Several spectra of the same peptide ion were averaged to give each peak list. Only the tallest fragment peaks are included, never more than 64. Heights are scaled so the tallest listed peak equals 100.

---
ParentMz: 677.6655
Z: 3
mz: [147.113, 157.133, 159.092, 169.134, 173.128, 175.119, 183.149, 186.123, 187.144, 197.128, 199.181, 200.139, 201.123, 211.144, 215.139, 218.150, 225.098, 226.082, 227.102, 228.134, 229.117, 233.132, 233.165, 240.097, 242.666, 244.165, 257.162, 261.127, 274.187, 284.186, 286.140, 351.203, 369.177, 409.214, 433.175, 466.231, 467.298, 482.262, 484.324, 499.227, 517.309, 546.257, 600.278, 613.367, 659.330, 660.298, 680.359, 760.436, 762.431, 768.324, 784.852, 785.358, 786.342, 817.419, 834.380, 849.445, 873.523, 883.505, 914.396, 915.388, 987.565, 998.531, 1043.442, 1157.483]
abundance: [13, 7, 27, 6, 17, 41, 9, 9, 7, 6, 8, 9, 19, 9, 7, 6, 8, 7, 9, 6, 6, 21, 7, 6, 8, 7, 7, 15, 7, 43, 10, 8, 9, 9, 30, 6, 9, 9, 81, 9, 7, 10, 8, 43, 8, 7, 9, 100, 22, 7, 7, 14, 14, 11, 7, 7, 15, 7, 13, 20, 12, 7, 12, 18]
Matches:
* FDVHTN[Deamidated]AEQN[Deamidated]LFEPIVR	firm
Mods: deamidation on N6 and deamidation on N10
From protein: DNA gyrase subunit B (gyrB, P0AES6)
Protein positions: 649-665
Organism: Escherichia coli
Residues the ladder does not order: F1-H4, N6-A7, P14-I15
Peak assignments:
175.119  y1 +R
274.187  y2 +V
484.324  y4 +PI
242.666  y4^2
613.367  y5 +E
760.436  y6 +F
873.523  y7 +L
499.227  b4
600.278  b5 +T
786.342  b7 +N[Deamidated]A
915.388  b8 +E
1043.442  b9 +Q
257.162  y2-NH3
467.298  y4-NH3
768.324  b7-H2O
183.149  internal PI-CO
201.123  internal N[Deamidated]L-CO
211.144  internal PI
227.102  internal EP
229.117  internal N[Deamidated]L

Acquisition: The analysed material came from Escherichia coli. Fragmentation was done with HCD.